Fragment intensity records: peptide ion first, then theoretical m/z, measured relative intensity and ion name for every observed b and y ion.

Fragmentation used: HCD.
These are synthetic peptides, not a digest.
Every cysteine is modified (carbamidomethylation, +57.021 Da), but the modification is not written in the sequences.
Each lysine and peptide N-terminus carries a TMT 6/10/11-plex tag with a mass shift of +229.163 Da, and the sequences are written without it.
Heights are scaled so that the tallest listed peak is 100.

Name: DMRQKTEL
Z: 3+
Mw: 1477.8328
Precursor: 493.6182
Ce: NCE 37
x: [132.102, 316.673, 345.197, 380.702, 476.238, 567.829, 632.339, 719.450, 760.397, 847.509]
rel_int: [4, 9, 83, 2, 8, 100, 4, 4, 2, 3]
assignment: ["y1", "b3^2", "b1", "b4^2", "b2", "y7^2", "b3", "y4", "b4", "y5"]

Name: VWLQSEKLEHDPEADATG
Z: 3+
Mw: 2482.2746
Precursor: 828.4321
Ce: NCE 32
x: [177.087, 329.239, 515.318, 628.402, 660.284, 665.400, 721.942, 756.461, 786.464, 854.993, 912.506, 1025.554, 1061.073, 1118.586, 1154.105]
rel_int: [10, 11, 4, 4, 14, 12, 21, 3, 40, 29, 100, 4, 4, 7, 3]
assignment: ["y2", "b1", "b2", "b3", "y7", "b7^2", "b8^2", "b4", "b9^2", "b10^2", "b11^2", "b13^2", "b14^2", "b15^2", "b16^2"]

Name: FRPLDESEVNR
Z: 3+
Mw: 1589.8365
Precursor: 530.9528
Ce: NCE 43
x: [175.119, 267.173, 289.162, 315.700, 372.242, 377.239, 388.230, 429.755, 494.277, 529.759, 533.340, 537.793, 602.314, 604.305, 607.810, 630.393, 651.848, 708.870, 733.348, 743.477, 848.374, 858.503, 961.458, 987.546, 1058.511, 1074.578, 1203.621]
rel_int: [98, 25, 17, 5, 8, 37, 54, 100, 31, 3, 8, 34, 71, 54, 3, 3, 5, 11, 60, 3, 35, 6, 9, 2, 34, 3, 6]
assignment: ["y1", "b2^2", "y2", "b3^2", "b4^2", "b1", "y3", "b5^2", "b6^2", "y9^2", "b2", "b7^2", "b8^2", "y5", "y10^2", "b3", "b9^2", "b10^2", "y6", "b4", "y7", "b5", "y8", "b6", "y9", "b7", "b8"]

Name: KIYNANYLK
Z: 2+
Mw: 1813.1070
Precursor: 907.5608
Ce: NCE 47
x: [376.276, 489.313, 489.360, 524.831, 581.853, 587.428, 652.423, 700.512, 766.466, 837.503, 863.576, 977.618, 1048.656, 1162.698]
rel_int: [52, 12, 10, 4, 5, 100, 7, 17, 4, 3, 10, 22, 6, 10]
assignment: ["y1", "b4^2", "y2", "b5^2", "b6^2", "b1", "y3", "b2", "y4", "y5", "b3", "b4", "b5", "b6"]

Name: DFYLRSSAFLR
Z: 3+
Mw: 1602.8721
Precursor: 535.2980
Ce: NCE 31
x: [175.119, 288.203, 340.690, 345.197, 418.741, 435.271, 462.761, 475.283, 492.266, 506.309, 549.793, 556.814, 585.311, 593.341, 630.348, 655.329, 658.845, 680.373, 715.388, 768.413, 1169.615, 1316.684]
rel_int: [88, 4, 1, 45, 4, 10, 34, 4, 34, 16, 5, 4, 36, 21, 79, 51, 100, 49, 64, 14, 1, 3]
assignment: ["y1", "y2", "y6^2", "b1", "y7^2", "y3", "b5^2", "y8^2", "b2", "y4", "b7^2", "y9^2", "b8^2", "y5", "y10^2", "b3", "b9^2", "y6", "b10^2", "b4", "b8", "b9"]

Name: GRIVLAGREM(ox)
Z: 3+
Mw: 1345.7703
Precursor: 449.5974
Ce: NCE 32
x: [166.053, 222.150, 278.692, 287.192, 328.226, 384.768, 420.287, 448.798, 508.218, 579.255, 591.369, 692.340, 791.408, 896.588, 904.492]
rel_int: [39, 73, 7, 5, 15, 17, 37, 66, 29, 100, 29, 66, 15, 7, 7]
assignment: ["y1", "b2^2", "b3^2", "b1", "b4^2", "b5^2", "b6^2", "b7^2", "y4", "y5", "b9^2", "y6", "y7", "b7", "y8"]

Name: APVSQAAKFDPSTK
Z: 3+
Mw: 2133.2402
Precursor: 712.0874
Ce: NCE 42
x: [301.207, 376.276, 398.260, 477.323, 497.328, 564.355, 584.361, 606.379, 640.884, 661.408, 676.403, 679.913, 711.922, 712.419, 737.427, 776.435, 783.456, 819.467, 854.493, 869.001, 917.527, 923.504]
rel_int: [76, 25, 10, 17, 12, 10, 8, 5, 2, 100, 2, 2, 2, 14, 14, 5, 8, 2, 5, 1, 3, 4]
assignment: ["b1", "y1", "b2", "y2", "b3", "y3", "b4", "b8^2", "y7^2", "y4", "y8^2", "b9^2", "y9^2", "b5", "b10^2", "y5", "b6", "y11^2", "b7", "y12^2", "y13^2", "y6"]

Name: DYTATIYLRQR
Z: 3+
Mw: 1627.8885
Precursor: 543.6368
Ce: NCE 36
x: [175.119, 286.685, 303.178, 345.197, 368.217, 424.759, 459.279, 475.283, 508.260, 510.801, 561.325, 572.363, 609.308, 642.857, 663.866, 680.345, 727.896, 735.426, 781.393, 894.477, 949.558, 1057.540]
rel_int: [100, 4, 16, 32, 12, 8, 8, 8, 28, 8, 12, 8, 44, 60, 16, 68, 24, 16, 68, 24, 4, 8]
assignment: ["y1", "y4^2", "y2", "b1", "y5^2", "y6^2", "y3", "y7^2", "b2", "y8^2", "y9^2", "y4", "b3", "y10^2", "b9^2", "b4", "b10^2", "y5", "b5", "b6", "y7", "b7"]

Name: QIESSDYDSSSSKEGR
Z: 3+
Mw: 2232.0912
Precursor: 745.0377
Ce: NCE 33
x: [175.119, 232.140, 358.229, 361.183, 403.240, 446.756, 471.313, 490.272, 533.788, 591.302, 600.355, 672.833, 687.387, 773.863, 774.419, 817.379, 881.900, 889.446, 892.505, 936.965, 938.442, 1001.486, 1029.997, 1052.510, 1066.569, 1167.537]
rel_int: [12, 21, 17, 1, 3, 3, 9, 3, 100, 2, 12, 55, 4, 3, 3, 11, 7, 25, 1, 2, 11, 9, 5, 1, 2, 16]
assignment: ["y1", "y2", "b1", "y3", "y5^2", "y6^2", "b2", "y7^2", "y8^2", "y9^2", "b3", "y10^2", "b4", "y12^2", "b5", "y13^2", "y14^2", "b6", "y6", "b13^2", "y15^2", "b14^2", "b15^2", "b7", "y8", "b8"]

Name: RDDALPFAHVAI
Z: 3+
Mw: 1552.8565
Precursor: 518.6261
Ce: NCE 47
x: [132.102, 193.639, 203.139, 251.153, 308.666, 344.185, 386.271, 400.727, 449.253, 501.298, 522.787, 558.306, 616.325, 687.362, 800.446, 1044.568, 1115.605]
rel_int: [5, 1, 5, 7, 60, 26, 3, 70, 100, 4, 52, 16, 14, 13, 30, 6, 2]
assignment: ["y1", "b1^2", "y2", "b2^2", "b3^2", "b4^2", "b1", "b5^2", "b6^2", "b2", "b7^2", "b8^2", "b3", "b4", "b5", "b7", "b8"]

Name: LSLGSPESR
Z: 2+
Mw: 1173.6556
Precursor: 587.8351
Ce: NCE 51
x: [175.119, 262.151, 343.254, 391.194, 430.286, 488.246, 543.370, 575.278, 600.392, 632.300, 687.424, 745.384, 832.416]
rel_int: [83, 100, 58, 1, 78, 16, 27, 4, 60, 7, 21, 3, 7]
assignment: ["y1", "y2", "b1", "y3", "b2", "y4", "b3", "y5", "b4", "y6", "b5", "y7", "y8"]